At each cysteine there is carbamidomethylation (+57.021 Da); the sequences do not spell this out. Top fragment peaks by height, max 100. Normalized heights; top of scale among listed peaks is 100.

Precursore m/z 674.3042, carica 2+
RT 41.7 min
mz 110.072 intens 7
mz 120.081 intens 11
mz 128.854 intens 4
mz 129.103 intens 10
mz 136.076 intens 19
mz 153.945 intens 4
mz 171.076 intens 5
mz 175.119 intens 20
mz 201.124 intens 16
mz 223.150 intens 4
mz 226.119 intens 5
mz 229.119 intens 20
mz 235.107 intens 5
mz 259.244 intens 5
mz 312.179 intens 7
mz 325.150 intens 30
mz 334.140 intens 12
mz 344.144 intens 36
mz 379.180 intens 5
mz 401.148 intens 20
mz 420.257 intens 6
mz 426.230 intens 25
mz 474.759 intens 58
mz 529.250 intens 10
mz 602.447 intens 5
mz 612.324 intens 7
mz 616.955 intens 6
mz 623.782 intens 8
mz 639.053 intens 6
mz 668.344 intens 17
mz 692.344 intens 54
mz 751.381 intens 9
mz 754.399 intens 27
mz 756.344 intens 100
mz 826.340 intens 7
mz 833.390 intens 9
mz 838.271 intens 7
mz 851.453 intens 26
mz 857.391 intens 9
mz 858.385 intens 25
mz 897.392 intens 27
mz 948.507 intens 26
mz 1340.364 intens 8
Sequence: LDDFTPM(ox)AEHR (99%)
Modifications: oxidation on M7 | Formula: C57H86N16O20S | Calculated monoisotopic mass: 1346.5925 Da | Precursor mass error: +1.0 ppm | Matched intensity: 38% | Bond coverage: 6 of 10 | From protein: Dynein-1, subspecies f (Dhc98D, Q9VAV5) | Precursor neutral mass: 1346.594 Da
Fragment assignments: immonium H (110.07); immonium F (120.08); y1 (175.12); a2 (201.12); b2 (229.12); y2 (312.18); b3 (344.14); y6-CH4SO (692.34); y6 (756.34); y7 (857.39)

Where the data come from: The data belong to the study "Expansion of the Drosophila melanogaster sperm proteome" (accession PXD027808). organism=Drosophila melanogaster. Sample details: strain: w1118; material: sperm from seminal vesicles; time: 7 days old; medium: cornmeal medium. Proteins were digested with trypsin. Instrument for these spectra: Q Exactive.